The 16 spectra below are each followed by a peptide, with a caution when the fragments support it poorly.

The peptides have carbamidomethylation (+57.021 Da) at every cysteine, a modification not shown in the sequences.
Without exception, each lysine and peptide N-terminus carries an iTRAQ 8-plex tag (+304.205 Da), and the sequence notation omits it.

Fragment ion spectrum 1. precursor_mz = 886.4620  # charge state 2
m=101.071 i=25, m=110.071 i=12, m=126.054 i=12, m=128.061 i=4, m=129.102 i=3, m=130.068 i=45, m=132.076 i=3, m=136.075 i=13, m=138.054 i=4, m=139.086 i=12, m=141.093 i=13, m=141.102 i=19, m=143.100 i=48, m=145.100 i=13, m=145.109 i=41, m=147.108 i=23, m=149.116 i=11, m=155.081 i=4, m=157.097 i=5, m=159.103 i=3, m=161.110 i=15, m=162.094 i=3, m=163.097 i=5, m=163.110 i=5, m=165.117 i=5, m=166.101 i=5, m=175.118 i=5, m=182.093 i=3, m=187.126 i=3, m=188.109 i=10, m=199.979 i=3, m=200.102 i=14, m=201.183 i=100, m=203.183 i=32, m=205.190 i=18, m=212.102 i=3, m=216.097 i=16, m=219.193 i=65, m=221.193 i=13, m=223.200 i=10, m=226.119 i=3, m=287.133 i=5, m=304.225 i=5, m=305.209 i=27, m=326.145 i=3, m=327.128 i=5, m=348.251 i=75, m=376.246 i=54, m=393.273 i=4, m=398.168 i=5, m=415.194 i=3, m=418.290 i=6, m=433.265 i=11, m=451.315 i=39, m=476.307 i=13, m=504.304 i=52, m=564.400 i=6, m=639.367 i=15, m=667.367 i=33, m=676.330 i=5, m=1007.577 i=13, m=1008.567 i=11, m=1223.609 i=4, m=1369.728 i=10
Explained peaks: {"immonium Q": 101.07, "immonium Y": 136.08, "cleaved tag": 305.21, "a1": 348.25, "b1": 376.25, "y1": 451.32, "a2": 476.31, "b2": 504.30, "y2": 564.40, "a3": 639.37, "b3": 667.37, "y6-H3PO4": 1007.58}
Interpretation: AQYPNS[Phospho]YLK
ID confidence: 95%
Other possibilities: -
PTMs: phosphorylation on S6
Calculated mass: 1770.9167 Da
Backbone bonds with an ion: 5 of 8
Protein's organism: Drosophila melanogaster
Precursor neutral mass: 1770.909 Da

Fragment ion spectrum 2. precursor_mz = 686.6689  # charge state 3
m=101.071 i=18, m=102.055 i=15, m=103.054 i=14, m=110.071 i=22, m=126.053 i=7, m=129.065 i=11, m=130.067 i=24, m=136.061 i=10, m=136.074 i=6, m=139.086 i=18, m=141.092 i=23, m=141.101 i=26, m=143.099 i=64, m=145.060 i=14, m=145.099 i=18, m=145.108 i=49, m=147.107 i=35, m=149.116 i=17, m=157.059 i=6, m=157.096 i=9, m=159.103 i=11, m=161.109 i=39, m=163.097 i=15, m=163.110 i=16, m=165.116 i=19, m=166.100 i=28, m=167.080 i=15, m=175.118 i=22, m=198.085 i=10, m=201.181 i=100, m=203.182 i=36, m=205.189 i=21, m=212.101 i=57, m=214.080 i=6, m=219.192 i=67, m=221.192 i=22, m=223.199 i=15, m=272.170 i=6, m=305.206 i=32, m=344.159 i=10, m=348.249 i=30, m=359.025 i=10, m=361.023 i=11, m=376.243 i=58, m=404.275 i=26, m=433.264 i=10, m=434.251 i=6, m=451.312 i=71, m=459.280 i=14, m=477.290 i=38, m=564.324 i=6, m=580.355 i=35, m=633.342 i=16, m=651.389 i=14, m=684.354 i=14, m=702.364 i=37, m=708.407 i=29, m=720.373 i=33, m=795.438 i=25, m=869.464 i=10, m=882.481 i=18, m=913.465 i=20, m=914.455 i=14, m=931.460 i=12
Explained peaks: {"immonium E": 102.06, "cleaved tag": 305.21, "a1": 348.25, "b1": 376.24, "y1": 451.31, "b2-H2O": 459.28, "b2": 477.29, "b3": 564.32, "y2": 580.36, "b4-H2O": 633.34, "y3": 651.39, "y4": 708.41, "b5-H3PO4": 720.37, "y5": 795.44, "y6": 882.48, "b7-H3PO4": 931.46}
Interpretation: ATSSS[Phospho]PNFSSGAEK
ID confidence: 50%
Other possibilities: ATSS[Phospho]SPNFSSGAEK, 45%
The doubt is over which residue is modified.
Precursor neutral mass: 2056.985 Da

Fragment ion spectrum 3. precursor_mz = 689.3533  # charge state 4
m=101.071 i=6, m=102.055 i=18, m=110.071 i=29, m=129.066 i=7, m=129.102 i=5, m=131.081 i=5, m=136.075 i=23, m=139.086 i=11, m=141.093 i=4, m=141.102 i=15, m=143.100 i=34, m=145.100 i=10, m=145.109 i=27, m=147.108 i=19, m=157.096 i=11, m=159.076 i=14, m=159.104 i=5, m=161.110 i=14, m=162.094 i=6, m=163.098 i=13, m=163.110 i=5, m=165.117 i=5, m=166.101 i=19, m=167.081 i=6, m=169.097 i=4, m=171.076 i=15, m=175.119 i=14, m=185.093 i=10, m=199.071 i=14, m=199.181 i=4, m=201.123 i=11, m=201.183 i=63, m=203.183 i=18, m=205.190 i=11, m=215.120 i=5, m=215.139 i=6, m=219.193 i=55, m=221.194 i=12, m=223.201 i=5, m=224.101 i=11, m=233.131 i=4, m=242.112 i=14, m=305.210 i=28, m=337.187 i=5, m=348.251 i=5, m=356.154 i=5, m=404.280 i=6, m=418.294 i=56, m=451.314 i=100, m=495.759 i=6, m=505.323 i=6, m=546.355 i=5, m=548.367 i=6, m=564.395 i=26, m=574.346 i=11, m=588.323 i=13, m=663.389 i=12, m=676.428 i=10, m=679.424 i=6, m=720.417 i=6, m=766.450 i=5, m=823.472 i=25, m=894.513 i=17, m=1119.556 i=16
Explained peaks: {"immonium E": 102.06, "cleaved tag": 305.21, "b1": 418.29, "y1": 451.31, "b2": 505.32, "y2": 564.40, "b3-H2O": 574.35, "b4": 663.39, "y3": 679.42, "b5": 720.42, "y4": 766.45, "y5": 823.47, "y6": 894.51, "b9-H3PO4": 1119.56}
Interpretation: ISSAGS[Phospho]NSELLGTTSAAGSDLK
ID confidence: 60%
Other possibilities: ISSAGSNS[Phospho]ELLGTTSAAGSDLK, 35%
The doubt is over which residue is modified.
Protein's organism: Drosophila melanogaster
Precursor neutral mass: 2753.384 Da

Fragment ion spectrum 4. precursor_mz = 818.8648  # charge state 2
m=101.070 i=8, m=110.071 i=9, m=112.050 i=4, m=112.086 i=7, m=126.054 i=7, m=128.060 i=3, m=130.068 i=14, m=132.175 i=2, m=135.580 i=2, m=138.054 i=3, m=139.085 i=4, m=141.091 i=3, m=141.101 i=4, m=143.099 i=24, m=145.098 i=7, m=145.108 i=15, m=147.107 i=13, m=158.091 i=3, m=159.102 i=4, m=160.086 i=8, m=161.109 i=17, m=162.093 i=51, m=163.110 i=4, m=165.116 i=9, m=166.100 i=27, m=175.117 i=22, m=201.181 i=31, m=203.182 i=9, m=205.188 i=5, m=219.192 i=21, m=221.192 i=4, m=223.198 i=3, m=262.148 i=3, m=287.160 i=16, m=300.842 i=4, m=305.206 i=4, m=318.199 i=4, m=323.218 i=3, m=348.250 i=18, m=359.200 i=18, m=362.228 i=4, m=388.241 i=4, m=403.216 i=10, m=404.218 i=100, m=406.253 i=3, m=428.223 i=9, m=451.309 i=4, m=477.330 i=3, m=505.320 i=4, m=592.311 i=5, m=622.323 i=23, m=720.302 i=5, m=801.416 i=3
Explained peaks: {"immonium R-NH3": 112.09, "y1-NH3": 158.09, "y1": 175.12, "y2": 262.15, "y3": 359.20, "b1": 406.25, "y4-H3PO4": 428.22, "a2": 477.33, "b2": 505.32, "y6-H3PO4": 622.32, "y6": 720.30}
Interpretation: TVGSST[Phospho]PPS[Phospho]PSR
ID confidence: 55%
Other possibilities: TVGS[Phospho]STPPS[Phospho]PSR, 30%; TVGSS[Phospho]TPPS[Phospho]PSR, 15%
The doubt is over which residue is modified.
Protein's organism: Drosophila melanogaster
Precursor neutral mass: 1635.715 Da

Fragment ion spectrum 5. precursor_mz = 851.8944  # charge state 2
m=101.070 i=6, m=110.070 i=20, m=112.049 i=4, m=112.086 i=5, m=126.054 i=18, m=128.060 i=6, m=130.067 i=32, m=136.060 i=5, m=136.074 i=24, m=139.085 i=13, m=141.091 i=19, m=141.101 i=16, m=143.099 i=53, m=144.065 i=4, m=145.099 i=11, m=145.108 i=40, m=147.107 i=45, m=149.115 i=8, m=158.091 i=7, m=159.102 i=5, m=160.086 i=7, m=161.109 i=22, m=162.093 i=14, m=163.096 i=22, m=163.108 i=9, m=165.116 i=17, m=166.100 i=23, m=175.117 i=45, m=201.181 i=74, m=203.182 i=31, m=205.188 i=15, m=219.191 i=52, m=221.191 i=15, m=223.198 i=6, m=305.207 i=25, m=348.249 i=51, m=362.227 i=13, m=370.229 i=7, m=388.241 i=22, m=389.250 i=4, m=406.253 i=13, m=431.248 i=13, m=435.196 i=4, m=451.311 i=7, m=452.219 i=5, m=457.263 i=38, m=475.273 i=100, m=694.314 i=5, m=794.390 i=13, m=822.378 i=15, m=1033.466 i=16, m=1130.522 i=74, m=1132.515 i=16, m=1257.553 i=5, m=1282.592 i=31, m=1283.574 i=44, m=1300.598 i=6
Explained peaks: {"immonium Q": 101.07, "immonium R-NH3": 112.09, "immonium Y": 136.07, "y1-NH3": 158.09, "y1": 175.12, "cleaved tag": 305.21, "b1": 406.25, "y4-NH3": 435.20, "y4": 452.22, "b2-H3PO4": 475.27, "y7": 694.31, "y8": 822.38, "y10": 1033.47, "y11": 1130.52}
Interpretation: TS[Phospho]PPNQGGQGGYR
ID confidence: 98%
Other possibilities: -
PTMs: phosphorylation on S2
Calculated mass: 1701.7779 Da
Backbone bonds with an ion: 7 of 12
Protein's organism: Drosophila melanogaster
Precursor neutral mass: 1701.774 Da

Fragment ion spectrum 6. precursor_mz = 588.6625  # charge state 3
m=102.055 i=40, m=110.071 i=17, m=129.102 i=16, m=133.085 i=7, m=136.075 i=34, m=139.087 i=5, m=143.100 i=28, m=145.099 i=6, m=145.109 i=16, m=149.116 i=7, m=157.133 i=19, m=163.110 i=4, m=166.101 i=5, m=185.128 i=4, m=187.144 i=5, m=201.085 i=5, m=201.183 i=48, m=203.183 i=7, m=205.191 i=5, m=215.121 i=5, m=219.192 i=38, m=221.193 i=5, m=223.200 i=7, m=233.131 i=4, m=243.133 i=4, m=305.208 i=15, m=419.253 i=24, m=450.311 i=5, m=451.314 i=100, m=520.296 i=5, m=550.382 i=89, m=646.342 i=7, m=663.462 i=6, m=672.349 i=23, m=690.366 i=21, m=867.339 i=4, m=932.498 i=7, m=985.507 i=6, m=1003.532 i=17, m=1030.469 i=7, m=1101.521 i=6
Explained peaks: {"immonium E": 102.06, "int. AI-CO": 157.13, "int. AI": 185.13, "int. EA": 201.09, "int. LE": 243.13, "cleaved tag": 305.21, "b1": 419.25, "y1": 451.31, "b2": 520.30, "y2": 550.38, "y3": 663.46, "b4-H3PO4": 690.37, "b6-H3PO4": 932.50, "b7-H3PO4": 1003.53, "b6": 1030.47}
Interpretation: NTS[Phospho]TLEAIVK
ID confidence: 65%
Other possibilities: NTST[Phospho]LEAIVK, 30%
The doubt is over which residue is modified.
Protein's organism: Drosophila melanogaster
Precursor neutral mass: 1762.966 Da

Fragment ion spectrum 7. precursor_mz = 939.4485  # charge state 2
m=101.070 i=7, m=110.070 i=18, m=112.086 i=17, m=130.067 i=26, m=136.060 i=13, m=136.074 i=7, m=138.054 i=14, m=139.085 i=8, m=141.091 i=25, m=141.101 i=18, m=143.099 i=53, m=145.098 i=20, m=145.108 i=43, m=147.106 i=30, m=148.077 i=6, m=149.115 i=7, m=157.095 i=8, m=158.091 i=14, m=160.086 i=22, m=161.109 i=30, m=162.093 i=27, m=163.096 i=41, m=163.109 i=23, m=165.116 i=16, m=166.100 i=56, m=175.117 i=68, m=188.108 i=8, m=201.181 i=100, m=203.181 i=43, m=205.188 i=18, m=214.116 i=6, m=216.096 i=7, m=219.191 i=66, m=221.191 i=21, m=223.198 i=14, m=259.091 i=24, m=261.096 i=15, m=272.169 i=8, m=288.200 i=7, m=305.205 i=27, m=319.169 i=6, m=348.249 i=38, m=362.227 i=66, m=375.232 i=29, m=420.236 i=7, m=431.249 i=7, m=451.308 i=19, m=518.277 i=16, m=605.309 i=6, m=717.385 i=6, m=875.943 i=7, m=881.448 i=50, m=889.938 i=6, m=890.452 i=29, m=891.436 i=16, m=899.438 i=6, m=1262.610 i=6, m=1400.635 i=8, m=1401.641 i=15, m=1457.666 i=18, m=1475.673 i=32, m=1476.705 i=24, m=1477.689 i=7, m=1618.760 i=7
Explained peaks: {"immonium Q": 101.07, "immonium R-NH3": 112.09, "y1-NH3": 158.09, "y1": 175.12, "y2": 288.20, "b1": 362.23, "y3": 375.23, "b2-H2O": 431.25, "b3-H3PO4": 518.28, "b4-H3PO4": 605.31, "y6": 717.39, "p-H3PO4++": 890.45, "y12": 1262.61}
Interpretation: GSS[Phospho]SSGSQVNVESLR
ID confidence: 50%
Other possibilities: GS[Phospho]SSSGSQVNVESLR, 40%
The doubt is over which residue is modified.
Protein's organism: Drosophila melanogaster
Precursor neutral mass: 1876.882 Da

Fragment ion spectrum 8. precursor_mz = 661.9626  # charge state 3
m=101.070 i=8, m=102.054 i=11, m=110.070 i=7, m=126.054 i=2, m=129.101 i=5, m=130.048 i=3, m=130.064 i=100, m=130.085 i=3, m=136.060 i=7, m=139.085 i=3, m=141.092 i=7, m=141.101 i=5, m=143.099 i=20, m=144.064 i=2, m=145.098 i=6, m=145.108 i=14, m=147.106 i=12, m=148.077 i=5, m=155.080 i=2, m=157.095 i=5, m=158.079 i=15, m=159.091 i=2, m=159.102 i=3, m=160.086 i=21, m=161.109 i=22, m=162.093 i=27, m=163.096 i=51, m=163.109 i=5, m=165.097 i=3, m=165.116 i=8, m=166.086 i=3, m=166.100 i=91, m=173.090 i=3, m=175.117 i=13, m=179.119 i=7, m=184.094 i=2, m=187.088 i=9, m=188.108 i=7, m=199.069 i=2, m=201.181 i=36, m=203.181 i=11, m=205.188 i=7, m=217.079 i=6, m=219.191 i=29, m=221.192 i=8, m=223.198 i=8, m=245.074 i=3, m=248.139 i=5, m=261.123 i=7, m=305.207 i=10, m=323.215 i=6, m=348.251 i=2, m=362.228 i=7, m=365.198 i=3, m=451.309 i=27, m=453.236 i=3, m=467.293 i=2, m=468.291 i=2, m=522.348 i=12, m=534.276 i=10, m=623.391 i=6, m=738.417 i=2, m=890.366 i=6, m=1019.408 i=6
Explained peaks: {"immonium E": 102.05, "immonium W": 159.09, "cleaved tag": 305.21, "b1": 362.23, "y1": 451.31, "y2": 522.35, "b3": 534.28, "y3": 623.39, "y4": 738.42, "b7-H3PO4": 1019.41}
Interpretation: GGDWS[Phospho]DDEDTAK
ID confidence: 90%
Other possibilities: -
PTMs: phosphorylation on S5
Calculated mass: 1982.8720 Da
Backbone bonds with an ion: 6 of 11
Precursor neutral mass: 1982.866 Da

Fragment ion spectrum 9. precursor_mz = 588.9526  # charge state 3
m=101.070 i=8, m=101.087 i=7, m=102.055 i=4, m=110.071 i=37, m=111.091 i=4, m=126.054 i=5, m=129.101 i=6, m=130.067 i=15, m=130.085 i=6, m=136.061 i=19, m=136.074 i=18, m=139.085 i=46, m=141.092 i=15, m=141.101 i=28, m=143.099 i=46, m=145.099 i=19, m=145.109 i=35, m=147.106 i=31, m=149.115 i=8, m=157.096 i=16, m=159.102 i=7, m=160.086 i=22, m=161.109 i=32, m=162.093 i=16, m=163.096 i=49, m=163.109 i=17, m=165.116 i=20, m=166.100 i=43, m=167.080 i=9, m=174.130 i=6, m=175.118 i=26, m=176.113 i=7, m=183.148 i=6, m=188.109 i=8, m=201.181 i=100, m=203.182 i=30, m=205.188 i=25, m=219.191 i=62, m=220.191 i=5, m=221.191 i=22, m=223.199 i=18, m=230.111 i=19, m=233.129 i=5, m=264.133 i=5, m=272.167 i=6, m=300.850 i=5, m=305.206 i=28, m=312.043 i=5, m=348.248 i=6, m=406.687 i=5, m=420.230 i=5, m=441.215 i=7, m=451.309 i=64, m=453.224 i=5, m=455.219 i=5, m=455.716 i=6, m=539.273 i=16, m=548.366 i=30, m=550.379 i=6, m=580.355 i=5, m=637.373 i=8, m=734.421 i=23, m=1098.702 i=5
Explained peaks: {"immonium E": 102.06, "cleaved tag": 305.21, "y1": 451.31, "b2": 539.27, "y2": 580.36, "y3": 637.37, "y4": 734.42}
Interpretation: M[Oxidation]SPMS[Phospho]PPGEK
ID confidence: 90%
Other possibilities: -
PTMs: oxidation on M1 and phosphorylation on S5
Calculated mass: 1763.8449 Da
Backbone bonds with an ion: 5 of 9
Precursor neutral mass: 1763.836 Da

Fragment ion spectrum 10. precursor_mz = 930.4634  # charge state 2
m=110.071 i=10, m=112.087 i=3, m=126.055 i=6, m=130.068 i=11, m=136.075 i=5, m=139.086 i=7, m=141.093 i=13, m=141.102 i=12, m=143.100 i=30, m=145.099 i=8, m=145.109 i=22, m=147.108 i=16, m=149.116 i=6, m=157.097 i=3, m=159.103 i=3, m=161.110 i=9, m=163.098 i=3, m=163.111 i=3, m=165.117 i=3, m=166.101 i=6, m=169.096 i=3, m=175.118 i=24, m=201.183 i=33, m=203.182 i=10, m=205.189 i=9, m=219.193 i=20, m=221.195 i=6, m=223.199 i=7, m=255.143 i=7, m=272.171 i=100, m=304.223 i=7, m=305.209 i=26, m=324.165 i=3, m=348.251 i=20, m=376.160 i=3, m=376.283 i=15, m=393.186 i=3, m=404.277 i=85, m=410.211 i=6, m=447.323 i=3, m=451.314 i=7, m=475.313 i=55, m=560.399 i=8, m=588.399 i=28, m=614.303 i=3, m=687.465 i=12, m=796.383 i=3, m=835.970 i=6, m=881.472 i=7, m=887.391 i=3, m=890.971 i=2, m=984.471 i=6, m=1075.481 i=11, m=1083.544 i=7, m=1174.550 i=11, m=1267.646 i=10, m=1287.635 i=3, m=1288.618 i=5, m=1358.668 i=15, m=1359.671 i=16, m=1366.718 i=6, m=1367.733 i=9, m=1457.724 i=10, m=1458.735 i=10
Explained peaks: {"immonium R-NH3": 112.09, "y1": 175.12, "y2-NH3": 255.14, "y2": 272.17, "cleaved tag": 305.21, "a1": 376.28, "b1": 404.28, "a2": 447.32, "b2": 475.31, "a3": 560.40, "b3": 588.40, "y5-H3PO4": 614.30, "b4": 687.47, "p-H3PO4++": 881.47, "y8-H3PO4": 887.39, "y10-H3PO4": 1075.48, "y11-H3PO4": 1174.55, "y12-H3PO4": 1287.64, "y13-H3PO4": 1358.67, "y13-H3PO4 M+1": 1359.67}
Interpretation: VAIVSTGSELCS[Phospho]PR
ID confidence: 98%
Other possibilities: -
PTMs: phosphorylation on S12
Calculated mass: 1858.9167 Da
Backbone bonds with an ion: 6 of 13
Precursor neutral mass: 1858.912 Da

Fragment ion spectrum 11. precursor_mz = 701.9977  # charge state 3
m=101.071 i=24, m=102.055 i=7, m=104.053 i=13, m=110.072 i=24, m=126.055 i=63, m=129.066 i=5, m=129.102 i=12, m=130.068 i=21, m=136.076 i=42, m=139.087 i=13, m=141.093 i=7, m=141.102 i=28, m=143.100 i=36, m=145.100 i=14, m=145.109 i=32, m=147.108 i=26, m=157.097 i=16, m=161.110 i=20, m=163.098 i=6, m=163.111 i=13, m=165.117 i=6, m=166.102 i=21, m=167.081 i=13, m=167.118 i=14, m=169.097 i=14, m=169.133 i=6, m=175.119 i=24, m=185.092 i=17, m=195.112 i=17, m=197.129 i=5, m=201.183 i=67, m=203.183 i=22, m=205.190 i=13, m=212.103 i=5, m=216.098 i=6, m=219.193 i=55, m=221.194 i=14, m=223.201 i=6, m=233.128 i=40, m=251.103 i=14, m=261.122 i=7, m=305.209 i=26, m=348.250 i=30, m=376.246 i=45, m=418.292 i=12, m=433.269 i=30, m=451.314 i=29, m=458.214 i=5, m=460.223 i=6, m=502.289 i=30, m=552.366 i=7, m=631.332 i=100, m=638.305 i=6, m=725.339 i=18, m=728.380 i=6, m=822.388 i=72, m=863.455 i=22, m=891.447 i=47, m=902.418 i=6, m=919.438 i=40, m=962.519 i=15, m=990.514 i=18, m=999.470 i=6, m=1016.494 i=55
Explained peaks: {"immonium E": 102.06, "immonium Y": 136.08, "int. PS-CO": 157.10, "int. PS-H2O": 167.08, "int. PP-CO": 167.12, "int. VP-CO": 169.13, "y1": 175.12, "int. PS": 185.09, "int. PP": 195.11, "int. VP": 197.13, "int. PY-CO": 233.13, "int. SY": 251.10, "int. PY": 261.12, "a1": 348.25, "b1": 376.25, "b2": 433.27, "y3-NH3": 458.21, "y7++": 460.22, "b3-H3PO4": 502.29, "b4-H3PO4": 631.33, "y4": 638.31, "y5": 725.34, "b5-H3PO4": 728.38, "y6": 822.39, "b6-H3PO4": 891.45, "y7-NH3": 902.42, "y7": 919.44, "b7-H3PO4": 990.51, "y8-NH3": 999.47, "y8": 1016.49}
Interpretation: AGS[Phospho]EPYVPPPSYWNR
ID confidence: 99%
Other possibilities: -
PTMs: phosphorylation on S3
Calculated mass: 2102.9770 Da
Backbone bonds with an ion: 8 of 14
Precursor neutral mass: 2102.971 Da

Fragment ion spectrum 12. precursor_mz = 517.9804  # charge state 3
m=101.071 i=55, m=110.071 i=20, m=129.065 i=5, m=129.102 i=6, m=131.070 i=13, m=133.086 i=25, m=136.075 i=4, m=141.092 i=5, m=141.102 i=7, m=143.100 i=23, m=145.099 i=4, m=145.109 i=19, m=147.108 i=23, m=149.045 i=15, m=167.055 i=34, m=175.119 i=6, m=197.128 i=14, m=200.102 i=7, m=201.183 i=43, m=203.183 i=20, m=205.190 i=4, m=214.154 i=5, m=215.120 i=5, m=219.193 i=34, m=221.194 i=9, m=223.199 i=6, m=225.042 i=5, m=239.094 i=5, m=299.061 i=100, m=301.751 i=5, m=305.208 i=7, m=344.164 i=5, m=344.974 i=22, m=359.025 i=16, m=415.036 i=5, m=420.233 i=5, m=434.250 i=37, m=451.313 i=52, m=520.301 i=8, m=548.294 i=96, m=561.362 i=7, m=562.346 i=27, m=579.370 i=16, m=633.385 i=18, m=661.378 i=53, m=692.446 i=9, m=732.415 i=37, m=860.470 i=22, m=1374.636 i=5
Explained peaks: {"immonium Q": 101.07, "cleaved tag": 305.21, "b1": 434.25, "y1": 451.31, "a2": 520.30, "b2": 548.29, "y2-H2O": 561.36, "y2-NH3": 562.35, "y2": 579.37, "a3": 633.39, "b3": 661.38, "y3": 692.45, "b4": 732.42, "b5": 860.47}
Interpretation: ENLAQIQK
ID confidence: 99%
Other possibilities: -
PTMs: only the fixed ones
Calculated mass: 1550.9242 Da
Backbone bonds with an ion: 7 of 7
Protein's organism: Drosophila melanogaster
Precursor neutral mass: 1550.919 Da

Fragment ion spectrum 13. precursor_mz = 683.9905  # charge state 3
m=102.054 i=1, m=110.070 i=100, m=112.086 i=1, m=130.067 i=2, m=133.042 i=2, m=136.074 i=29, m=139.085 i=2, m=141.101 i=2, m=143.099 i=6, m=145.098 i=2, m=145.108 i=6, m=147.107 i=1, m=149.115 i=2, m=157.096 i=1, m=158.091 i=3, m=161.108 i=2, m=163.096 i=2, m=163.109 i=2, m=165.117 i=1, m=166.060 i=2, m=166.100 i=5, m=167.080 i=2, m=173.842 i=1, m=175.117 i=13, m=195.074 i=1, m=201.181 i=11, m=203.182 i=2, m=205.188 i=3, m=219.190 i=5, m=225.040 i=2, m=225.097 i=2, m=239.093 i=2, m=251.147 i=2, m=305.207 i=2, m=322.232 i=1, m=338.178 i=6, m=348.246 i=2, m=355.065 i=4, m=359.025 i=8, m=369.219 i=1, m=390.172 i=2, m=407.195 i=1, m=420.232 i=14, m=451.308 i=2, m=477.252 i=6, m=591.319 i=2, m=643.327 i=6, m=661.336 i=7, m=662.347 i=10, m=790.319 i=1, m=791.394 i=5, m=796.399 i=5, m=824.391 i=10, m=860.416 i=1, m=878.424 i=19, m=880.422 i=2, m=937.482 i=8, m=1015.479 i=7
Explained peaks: {"immonium E": 102.05, "immonium H": 110.07, "immonium R-NH3": 112.09, "immonium Y": 136.07, "y1-NH3": 158.09, "y1": 175.12, "int. HS": 225.10, "int. IH": 251.15, "cleaved tag": 305.21, "y2": 338.18, "y3-H3PO4": 407.20, "b1": 420.23, "b2": 477.25, "y5-H3PO4": 591.32, "b4-H2O": 643.33, "b4": 661.34, "y6-H3PO4": 662.35, "y7-H3PO4": 791.39, "a5": 796.40, "b5": 824.39, "y8-H3PO4": 878.42, "b6": 937.48, "y9-H3PO4": 1015.48}
Interpretation: DGPSYIHSEAALS[Phospho]YR
ID confidence: 99%
Other possibilities: -
PTMs: phosphorylation on S13
Calculated mass: 2048.9511 Da
Backbone bonds with an ion: 7 of 14
Protein's organism: Drosophila melanogaster
Precursor neutral mass: 2048.950 Da

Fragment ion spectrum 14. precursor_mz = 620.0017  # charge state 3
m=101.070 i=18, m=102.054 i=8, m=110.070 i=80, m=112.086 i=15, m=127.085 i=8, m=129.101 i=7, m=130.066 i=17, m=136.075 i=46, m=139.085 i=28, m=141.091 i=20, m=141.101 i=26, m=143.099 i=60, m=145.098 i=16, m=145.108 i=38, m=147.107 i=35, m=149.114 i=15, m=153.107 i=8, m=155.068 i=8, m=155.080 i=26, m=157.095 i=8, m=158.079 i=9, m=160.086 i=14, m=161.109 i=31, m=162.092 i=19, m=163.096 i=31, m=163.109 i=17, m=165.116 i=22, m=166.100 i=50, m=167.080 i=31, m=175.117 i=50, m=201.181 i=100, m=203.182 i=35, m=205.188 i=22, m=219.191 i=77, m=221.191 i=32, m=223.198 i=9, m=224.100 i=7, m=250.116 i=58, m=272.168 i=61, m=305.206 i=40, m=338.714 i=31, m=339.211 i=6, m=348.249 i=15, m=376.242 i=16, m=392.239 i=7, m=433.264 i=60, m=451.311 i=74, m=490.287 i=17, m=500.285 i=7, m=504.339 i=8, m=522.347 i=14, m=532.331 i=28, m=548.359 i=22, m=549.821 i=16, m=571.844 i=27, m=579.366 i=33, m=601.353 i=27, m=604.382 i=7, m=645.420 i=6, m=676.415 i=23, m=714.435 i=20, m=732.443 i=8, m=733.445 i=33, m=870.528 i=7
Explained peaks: {"immonium Q": 101.07, "immonium E": 102.05, "cleaved tag": 305.21, "y4++": 338.71, "b1": 433.26, "y1": 451.31, "a2": 504.34, "y2": 522.35, "b2": 532.33, "y3": 579.37, "b3-H2O": 601.35, "y4": 676.42, "b4-H2O": 714.44, "b4": 732.44, "y5": 733.45}
Interpretation: QVSIES[Phospho]PGPGAK
ID confidence: 65%
Other possibilities: QVS[Phospho]IESPGPGAK, 30%
The doubt is over which residue is modified.
Precursor neutral mass: 1856.983 Da

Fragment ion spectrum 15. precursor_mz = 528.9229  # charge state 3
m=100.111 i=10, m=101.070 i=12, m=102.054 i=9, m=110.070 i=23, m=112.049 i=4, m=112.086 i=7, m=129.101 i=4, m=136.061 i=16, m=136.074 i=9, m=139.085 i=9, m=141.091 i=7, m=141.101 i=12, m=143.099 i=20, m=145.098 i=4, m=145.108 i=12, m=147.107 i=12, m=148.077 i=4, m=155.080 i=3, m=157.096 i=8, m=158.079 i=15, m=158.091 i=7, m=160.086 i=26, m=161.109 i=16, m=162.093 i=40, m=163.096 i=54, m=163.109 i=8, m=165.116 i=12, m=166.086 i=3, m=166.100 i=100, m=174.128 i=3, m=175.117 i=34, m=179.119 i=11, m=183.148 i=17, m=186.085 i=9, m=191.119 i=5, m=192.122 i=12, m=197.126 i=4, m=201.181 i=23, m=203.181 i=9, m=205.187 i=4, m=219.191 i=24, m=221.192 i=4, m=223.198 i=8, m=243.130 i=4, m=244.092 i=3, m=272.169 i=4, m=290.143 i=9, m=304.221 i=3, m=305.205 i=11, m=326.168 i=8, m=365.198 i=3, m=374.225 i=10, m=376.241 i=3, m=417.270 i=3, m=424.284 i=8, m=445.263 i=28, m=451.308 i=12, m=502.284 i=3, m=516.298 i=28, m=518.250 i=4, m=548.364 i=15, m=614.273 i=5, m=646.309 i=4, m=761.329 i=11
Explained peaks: {"immonium Q": 101.07, "immonium E": 102.05, "immonium R-NH3": 112.09, "y1-NH3": 158.09, "y1": 175.12, "y2": 290.14, "b2-H3PO4": 445.26, "b3-H3PO4": 516.30, "y4": 518.25, "b3": 614.27, "y5": 646.31, "y6": 761.33}
Interpretation: S[Phospho]AAPLDQVEDR
ID confidence: 90%
Other possibilities: -
PTMs: phosphorylation on S1
Calculated mass: 1583.7499 Da
Backbone bonds with an ion: 6 of 10
Protein's organism: Drosophila melanogaster
Precursor neutral mass: 1583.747 Da

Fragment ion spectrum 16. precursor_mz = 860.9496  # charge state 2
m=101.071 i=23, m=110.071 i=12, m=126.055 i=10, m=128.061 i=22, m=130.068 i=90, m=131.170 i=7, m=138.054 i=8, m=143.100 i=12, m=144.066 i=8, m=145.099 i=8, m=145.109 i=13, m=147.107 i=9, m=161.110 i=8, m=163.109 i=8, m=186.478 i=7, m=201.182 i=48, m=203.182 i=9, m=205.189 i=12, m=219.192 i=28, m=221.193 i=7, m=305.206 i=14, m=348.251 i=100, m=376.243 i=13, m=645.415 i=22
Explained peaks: {"a1": 348.25, "b1": 376.24, "y3": 645.42}
Interpretation: AY[Phospho]SCPLPPK
ID confidence: 60%
Other possibilities: AYS[Phospho]CPLPPK, 30%
The doubt is over which residue is modified.
Protein's organism: Drosophila melanogaster
Precursor neutral mass: 1719.885 Da

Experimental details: The sample was sourced from Drosophila melanogaster. The study asks how Wolbachia (wMel) infection changes the phosphoproteome of the male reproductive system of Drosophila melanogaster, in relation to spermatogenesis. Male reproductive systems from Wolbachia-infected flies and uninfected (Wolbachia-free) flies were compared in three biological replicates each using iTRAQ labelling and phosphopeptide enrichment. Digested with trypsin. Recorded with HCD fragmentation (instrument: Q Exactive HF).